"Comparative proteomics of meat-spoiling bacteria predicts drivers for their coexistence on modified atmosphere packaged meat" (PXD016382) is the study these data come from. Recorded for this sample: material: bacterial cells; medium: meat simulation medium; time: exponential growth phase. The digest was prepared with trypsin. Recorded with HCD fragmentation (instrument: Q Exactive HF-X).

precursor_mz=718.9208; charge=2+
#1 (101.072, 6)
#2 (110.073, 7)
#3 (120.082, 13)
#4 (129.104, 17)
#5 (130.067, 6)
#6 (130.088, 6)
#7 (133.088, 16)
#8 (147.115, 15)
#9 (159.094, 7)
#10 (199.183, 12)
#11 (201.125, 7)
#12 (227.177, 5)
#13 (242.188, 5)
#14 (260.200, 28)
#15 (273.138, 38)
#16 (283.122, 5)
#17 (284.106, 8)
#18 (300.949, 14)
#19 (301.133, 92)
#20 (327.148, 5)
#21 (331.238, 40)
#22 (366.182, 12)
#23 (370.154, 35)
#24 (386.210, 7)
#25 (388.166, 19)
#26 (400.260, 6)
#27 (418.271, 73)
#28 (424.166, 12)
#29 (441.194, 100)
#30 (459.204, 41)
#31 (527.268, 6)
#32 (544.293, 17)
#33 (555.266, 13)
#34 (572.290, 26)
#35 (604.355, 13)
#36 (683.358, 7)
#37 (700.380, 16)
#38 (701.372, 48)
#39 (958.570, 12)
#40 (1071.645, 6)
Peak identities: 958.570 is y8, 1071.645 is y9, 366.182 is b3, 201.125 is a2, 110.073 is imm. H
Ranking:
#1 LDHIDEIISIIR: 30%
#2 anything else: 70%
Precursor neutral mass: 1435.827 Da